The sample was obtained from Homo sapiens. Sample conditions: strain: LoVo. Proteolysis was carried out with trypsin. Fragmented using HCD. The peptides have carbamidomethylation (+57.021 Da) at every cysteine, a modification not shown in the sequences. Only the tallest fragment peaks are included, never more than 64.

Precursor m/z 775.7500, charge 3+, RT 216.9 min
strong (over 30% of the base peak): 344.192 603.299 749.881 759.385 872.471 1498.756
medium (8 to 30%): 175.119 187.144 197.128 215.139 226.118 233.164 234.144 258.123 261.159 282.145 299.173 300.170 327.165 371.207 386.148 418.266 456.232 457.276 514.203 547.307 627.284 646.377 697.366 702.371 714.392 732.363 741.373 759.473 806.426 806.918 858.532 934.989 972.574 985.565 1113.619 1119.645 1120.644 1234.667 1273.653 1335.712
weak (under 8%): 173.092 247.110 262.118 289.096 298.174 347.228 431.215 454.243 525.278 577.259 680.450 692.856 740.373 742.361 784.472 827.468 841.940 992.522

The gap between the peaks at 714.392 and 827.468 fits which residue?
They sit 113.076 apart, and that matches leucine or isoleucine (L/I) (residue mass 113.084).

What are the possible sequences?
[Carbamyl]-TAKLWALPQCQLLGVFSGHR, high

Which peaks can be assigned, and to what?
175.12 y1, 456.23 y4, 603.30 y5, 702.37 y6, 759.39 y7, 872.47 y8, 985.57 y9, 1113.62 y10, 1273.65 y11, 1498.76 y13, 749.88 y13^2, 806.43 y14^2, 841.94 y15^2, 934.99 y16^2, 344.19 b3, 457.28 b4, 714.39 b6, 827.47 b7, 741.37 y7-H2O, 742.36 y7-NH3, 327.17 b3-NH3, 697.37 b6-NH3, 226.12 internal PQ, 258.12 internal WA, 289.10 internal QC, 300.17 internal LW, 371.21 internal LWA, 386.15 internal PQC, 514.20 internal PQCQ, 740.37 internal PQCQLL

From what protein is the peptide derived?
Transducin beta-like protein 3 (TBL3, Q12788), residues 502 to 521.